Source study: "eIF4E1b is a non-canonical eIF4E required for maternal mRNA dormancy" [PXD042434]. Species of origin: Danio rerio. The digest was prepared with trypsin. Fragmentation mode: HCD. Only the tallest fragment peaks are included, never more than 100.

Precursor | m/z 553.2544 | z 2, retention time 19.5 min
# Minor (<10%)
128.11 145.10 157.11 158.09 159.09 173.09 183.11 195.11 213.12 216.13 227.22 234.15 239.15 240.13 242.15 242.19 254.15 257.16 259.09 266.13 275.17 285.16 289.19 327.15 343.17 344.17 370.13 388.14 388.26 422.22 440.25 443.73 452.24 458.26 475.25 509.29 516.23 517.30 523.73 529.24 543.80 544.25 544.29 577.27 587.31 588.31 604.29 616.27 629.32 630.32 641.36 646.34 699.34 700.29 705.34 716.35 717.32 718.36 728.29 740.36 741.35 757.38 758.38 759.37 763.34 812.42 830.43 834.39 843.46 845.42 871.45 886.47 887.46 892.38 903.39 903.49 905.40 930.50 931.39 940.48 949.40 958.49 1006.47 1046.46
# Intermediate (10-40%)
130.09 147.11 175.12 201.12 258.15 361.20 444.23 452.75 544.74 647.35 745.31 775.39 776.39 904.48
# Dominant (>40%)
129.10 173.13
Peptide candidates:
  RGEGESEWR (confidence 0.99)
Error: -0.5 ppm
Cleavages seen: 7 of 8
Order taken from the database: G4-E5
Fragment matches:
ion	m/z
y1-H2O	157.11
y1-NH3	158.09
imm W	159.09
y1	175.12
b3	343.17
y2-NH3	344.17
y2	361.20
b5	529.24
parent-H2O(2+)	544.25
parent-NH3(2+)	544.74
y4	577.27
b6	616.27
b7-NH3	728.29
b7	745.31
y6	763.34
y7	892.38
a8	903.39
b8	931.39
y8	949.40